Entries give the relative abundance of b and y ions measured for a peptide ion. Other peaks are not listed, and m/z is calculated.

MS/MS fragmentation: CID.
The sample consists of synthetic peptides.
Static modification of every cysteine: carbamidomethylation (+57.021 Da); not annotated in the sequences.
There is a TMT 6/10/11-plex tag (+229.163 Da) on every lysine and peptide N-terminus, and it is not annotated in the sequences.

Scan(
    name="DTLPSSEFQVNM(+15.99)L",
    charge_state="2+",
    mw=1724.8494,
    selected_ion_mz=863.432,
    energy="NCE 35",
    mz=[279.1373, 345.1971, 393.1802, 446.2448, 492.2487, 559.3289, 620.3073, 656.3817, 743.4137, 767.3756, 830.4457, 896.4182, 959.4883, 983.4503, 1070.4823, 1106.5568, 1167.5350, 1234.6154, 1280.6191, 1333.6837, 1381.6667, 1447.7267],
    abundance=[3, 28, 30, 13, 10, 97, 15, 3, 13, 27, 20, 5, 35, 7, 2, 33, 100, 32, 5, 70, 10, 10],
    annotation=["y2", "b1", "y3", "b2", "y4", "b3", "y5", "b4", "b5", "y6", "b6", "y7", "b7", "y8", "y9", "b8", "y10", "b9", "y11", "b10", "y12", "b11"]
)

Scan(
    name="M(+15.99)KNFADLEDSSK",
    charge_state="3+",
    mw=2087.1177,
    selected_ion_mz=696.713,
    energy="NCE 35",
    mz=[498.2910, 533.8096, 550.3398, 591.3231, 647.8651, 665.3668, 712.3864, 769.8999, 794.4093, 813.4159, 907.4934, 1022.5203],
    abundance=[7, 7, 36, 100, 14, 21, 14, 43, 14, 7, 43, 7],
    annotation=["b4 2+", "b5 2+", "y3", "b6 2+", "b7 2+", "y4", "b8 2+", "b9 2+", "y5", "b10 2+", "y6", "y7"]
)

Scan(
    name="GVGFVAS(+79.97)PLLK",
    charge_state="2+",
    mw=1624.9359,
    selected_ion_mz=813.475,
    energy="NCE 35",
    mz=[287.1917, 376.2757, 386.2601, 443.2816, 489.3598, 590.3500, 602.4438, 620.8488, 670.3831, 689.4184, 699.4966, 760.4555, 866.4950, 927.4539, 937.5321, 1036.6005, 1137.5907, 1240.6904, 1250.6747],
    abundance=[1, 24, 6, 4, 10, 12, 2, 1, 4, 19, 100, 14, 2, 2, 4, 3, 5, 3, 14],
    annotation=["b1", "y1", "b2", "b3", "y2", "b4", "y3", "y9 2+", "y10 2+", "b5", "y4", "b6", "y5", "b7", "y6", "y7", "b9", "y9", "b10"]
)

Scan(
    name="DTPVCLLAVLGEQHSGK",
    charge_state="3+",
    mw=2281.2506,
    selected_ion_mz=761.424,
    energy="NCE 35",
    mz=[329.1977, 345.1971, 376.2757, 393.2270, 433.2972, 446.2448, 486.2590, 520.3292, 543.2976, 592.3353, 627.8538, 642.3660, 657.3881, 740.9379, 785.4467, 802.3967, 820.9532, 870.4874, 881.9716, 914.4893, 915.4807, 919.0138, 925.4876, 953.9984, 969.5377, 971.5108, 1028.5648, 1084.5948, 1099.6019, 1183.6632, 1198.6703, 1254.7003, 1311.7544, 1367.7844, 1368.7759, 1497.8185, 1625.8770],
    abundance=[11, 7, 21, 3, 41, 9, 15, 81, 25, 14, 6, 22, 73, 20, 18, 34, 3, 2, 35, 19, 61, 15, 36, 14, 11, 100, 21, 41, 34, 11, 29, 7, 15, 3, 6, 7, 8],
    annotation=["y4 2+", "b1", "y1", "y5 2+", "y2", "b2", "y7 2+", "y3", "b3", "y9 2+", "y10 2+", "b4", "y4", "y12 2+", "y5", "b5", "y13 2+", "y14 2+", "b14 2+", "y6", "b6", "y15 2+", "b15 2+", "b16 2+", "y16 2+", "y7", "b7", "y8", "b8", "y9", "b9", "y10", "b10", "y11", "b11", "b12", "b13"]
)

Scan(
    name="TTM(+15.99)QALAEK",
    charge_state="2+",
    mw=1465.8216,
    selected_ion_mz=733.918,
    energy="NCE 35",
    mz=[331.2179, 376.2757, 380.7419, 432.2656, 444.7712, 505.3183, 518.2889, 568.8128, 576.3555, 579.3010, 689.4395, 707.3596, 760.4766, 778.3967, 888.5352, 891.4807, 962.5178, 1035.5706, 1091.5604, 1136.6183],
    abundance=[25, 100, 3, 20, 2, 58, 2, 6, 72, 18, 63, 37, 38, 29, 28, 34, 30, 12, 57, 18],
    annotation=["b1", "y1", "y5 2+", "b2", "y6 2+", "y2", "y7 2+", "y8 2+", "y3", "b3", "y4", "b4", "y5", "b5", "y6", "b6", "b7", "y7", "b8", "y8"]
)

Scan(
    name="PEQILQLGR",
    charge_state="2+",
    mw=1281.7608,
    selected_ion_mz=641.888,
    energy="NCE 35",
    mz=[232.1404, 327.2230, 345.2245, 456.2656, 473.2831, 584.3242, 586.3671, 697.4082, 699.4512, 810.4922, 827.5098, 938.5508, 956.5524, 1051.6349, 1108.6564],
    abundance=[6, 1, 11, 73, 18, 66, 35, 100, 29, 87, 84, 83, 17, 24, 53],
    annotation=["y2", "b1", "y3", "b2", "y4", "b3", "y5", "b4", "y6", "b5", "y7", "b6", "y8", "b7", "b8"]
)